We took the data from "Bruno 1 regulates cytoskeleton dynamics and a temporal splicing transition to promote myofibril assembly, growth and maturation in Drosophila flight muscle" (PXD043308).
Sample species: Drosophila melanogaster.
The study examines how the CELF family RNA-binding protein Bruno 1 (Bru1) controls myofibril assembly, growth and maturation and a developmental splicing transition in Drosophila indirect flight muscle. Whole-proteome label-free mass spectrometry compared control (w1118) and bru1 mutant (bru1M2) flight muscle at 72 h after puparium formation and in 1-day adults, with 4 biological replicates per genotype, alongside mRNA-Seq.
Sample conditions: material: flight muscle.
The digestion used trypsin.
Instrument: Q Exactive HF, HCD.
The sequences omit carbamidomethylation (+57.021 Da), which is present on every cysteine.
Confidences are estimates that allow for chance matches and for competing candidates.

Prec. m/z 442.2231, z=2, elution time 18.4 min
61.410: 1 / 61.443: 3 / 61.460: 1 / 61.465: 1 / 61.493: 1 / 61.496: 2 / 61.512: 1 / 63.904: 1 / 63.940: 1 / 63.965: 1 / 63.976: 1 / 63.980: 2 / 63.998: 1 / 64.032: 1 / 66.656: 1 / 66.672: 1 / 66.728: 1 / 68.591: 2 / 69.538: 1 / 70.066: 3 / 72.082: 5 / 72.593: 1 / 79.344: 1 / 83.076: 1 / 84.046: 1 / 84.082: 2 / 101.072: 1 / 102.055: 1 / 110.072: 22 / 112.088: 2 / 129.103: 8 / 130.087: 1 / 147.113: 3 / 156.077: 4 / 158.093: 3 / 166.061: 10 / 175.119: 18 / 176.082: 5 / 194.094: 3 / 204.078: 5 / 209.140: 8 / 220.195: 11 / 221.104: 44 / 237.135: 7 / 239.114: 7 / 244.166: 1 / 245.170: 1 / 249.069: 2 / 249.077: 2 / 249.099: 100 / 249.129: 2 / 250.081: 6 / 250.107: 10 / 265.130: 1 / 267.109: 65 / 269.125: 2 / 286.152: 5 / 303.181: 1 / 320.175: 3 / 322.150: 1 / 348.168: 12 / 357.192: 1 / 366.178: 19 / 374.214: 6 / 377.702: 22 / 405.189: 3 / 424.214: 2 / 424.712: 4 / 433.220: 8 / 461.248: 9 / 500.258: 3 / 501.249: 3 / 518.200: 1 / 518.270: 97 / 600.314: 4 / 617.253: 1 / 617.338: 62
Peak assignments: 72.082 (immonium V), 84.046 (immonium E-H2O), 101.072 (immonium Q), 102.055 (a1), 110.072 (immonium H), 112.088 (immonium R-NH3), 158.093 (y1-NH3), 175.119 (y1), 209.140 (internal HV-CO), 237.135 (internal HV), 239.114 (a2), 249.099 (b2-H2O), 267.109 (b2), 286.152 (y2-NH3), 303.181 (y2), 348.168 (b3-H2O), 357.192 (y3-NH3), 366.178 (b3), 374.214 (y3), 377.702 (y7++), 405.189 (b4-H2O), 433.220 (precursor-H2O++), 461.248 (y4), 500.258 (y5-H2O), 518.270 (y5), 600.314 (y6-NH3), 617.338 (y6)
Proposed sequence: EHVGSAQR
Confidence: 0.99
Mods: none | Intensity explained: 74% | Observed mass: 882.432 Da | Residues whose order the peaks leave open: none